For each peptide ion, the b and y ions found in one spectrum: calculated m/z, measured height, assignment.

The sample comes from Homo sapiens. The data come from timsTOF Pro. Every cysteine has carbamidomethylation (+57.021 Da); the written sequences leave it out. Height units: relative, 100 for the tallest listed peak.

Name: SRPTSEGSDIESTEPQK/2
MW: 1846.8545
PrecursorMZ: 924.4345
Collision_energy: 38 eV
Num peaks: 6
372.224 84 y3
529.273 73 b5
689.346 79 y6
931.473 46 y8
1159.523 100 b11
1476.645 48 b14

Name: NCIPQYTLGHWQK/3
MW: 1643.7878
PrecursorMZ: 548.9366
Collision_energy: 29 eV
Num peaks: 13
275.081 84 b2
388.165 73 b3
461.251 48 y3
580.796 37 y9^2
598.310 35 y4
613.276 52 b5
629.322 45 y10^2
655.331 100 y5
685.864 38 y11^2
768.415 30 y6
869.463 22 y7
1032.526 41 y8
1257.637 23 y10

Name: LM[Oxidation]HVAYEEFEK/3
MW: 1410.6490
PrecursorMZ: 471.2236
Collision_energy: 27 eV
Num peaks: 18
276.155 100 y2
398.186 90 b3
422.690 41 y6^2
423.224 40 y3
458.208 14 y7^2
495.223 37 b8^2
497.254 77 b4
552.266 67 y4
568.291 66 b5
576.272 57 y9^2
649.790 64 y10^2
681.309 85 y5
731.354 17 b6
844.372 39 y6
860.397 38 b7
915.409 31 y7
989.440 28 b8
1014.478 15 y8

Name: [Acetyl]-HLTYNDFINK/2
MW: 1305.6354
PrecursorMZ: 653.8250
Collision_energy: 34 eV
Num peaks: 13
261.156 100 y2
293.161 79 b2
374.240 70 y3
394.208 88 b3
521.308 99 y4
557.272 34 b4
671.315 23 b5
750.378 66 y6
786.342 10 b6
913.441 79 y7
933.410 24 b7
1014.489 25 y8
1046.494 14 b8

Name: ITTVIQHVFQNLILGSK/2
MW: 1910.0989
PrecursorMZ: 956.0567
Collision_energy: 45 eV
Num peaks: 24
215.139 36 b2
234.145 36 y2
291.166 100 y3
316.187 34 b3
404.250 79 y4
415.255 39 b4
517.334 31 y5
528.339 67 b5
630.419 33 y6
656.398 20 b6
744.461 44 y7
793.457 43 b7
872.520 78 y8
892.525 43 b8
1019.588 17 y9
1039.594 35 b9
1118.657 39 y10
1255.716 20 y11
1281.695 16 b11
1383.774 8 y12
1394.779 22 b12
1496.858 38 y13
1507.863 46 b13
1620.947 8 b14

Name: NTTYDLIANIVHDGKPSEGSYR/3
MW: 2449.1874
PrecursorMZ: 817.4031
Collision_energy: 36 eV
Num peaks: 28
216.098 56 b2
398.185 42 y7^2
480.209 47 b4
482.236 22 y4
548.257 43 y10^2
595.236 45 b5
611.278 7 y5
616.786 42 y11^2
666.321 20 y12^2
698.310 7 y6
708.320 24 b6
722.863 53 y13^2
779.884 37 y14^2
795.363 12 y7
815.403 100 y15^2
821.404 17 b7
871.945 65 y16^2
876.949 7 b16^2
892.441 7 b8
923.458 40 y8
928.487 25 y17^2
980.480 16 y9
986.000 37 y18^2
1067.532 60 y19^2
1118.056 53 y20^2
1119.568 7 b10
1168.579 41 y21^2
1331.634 16 y12

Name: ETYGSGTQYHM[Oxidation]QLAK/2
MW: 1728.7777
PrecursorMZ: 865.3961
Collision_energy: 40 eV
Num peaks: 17
331.234 16 y3
451.182 60 b4
459.293 40 y4
538.214 32 b5
606.328 100 y5
696.284 62 b7
743.387 58 y6
824.342 37 b8
906.450 59 y7
987.405 10 b9
1034.509 59 y8
1124.464 21 b10
1192.578 68 y10
1279.610 36 y11
1336.631 10 y12
1499.695 60 y13
1583.679 22 b14

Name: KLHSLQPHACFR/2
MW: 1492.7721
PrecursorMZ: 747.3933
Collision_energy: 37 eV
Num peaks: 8
379.245 37 b3
482.218 100 y3
553.255 31 y4
690.314 66 y5
707.420 49 b6
787.367 77 y6
915.425 44 y7
1115.542 14 y9

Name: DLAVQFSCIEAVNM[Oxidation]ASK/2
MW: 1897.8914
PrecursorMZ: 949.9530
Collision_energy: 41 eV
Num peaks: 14
300.155 66 b3
399.224 55 b4
527.282 33 b5
566.260 28 y5
665.329 37 y6
674.351 100 b6
736.366 62 y7
761.383 43 b7
865.408 31 y8
921.413 47 b8
978.492 11 y9
1138.523 28 y10
1234.577 12 b11
1372.624 11 y12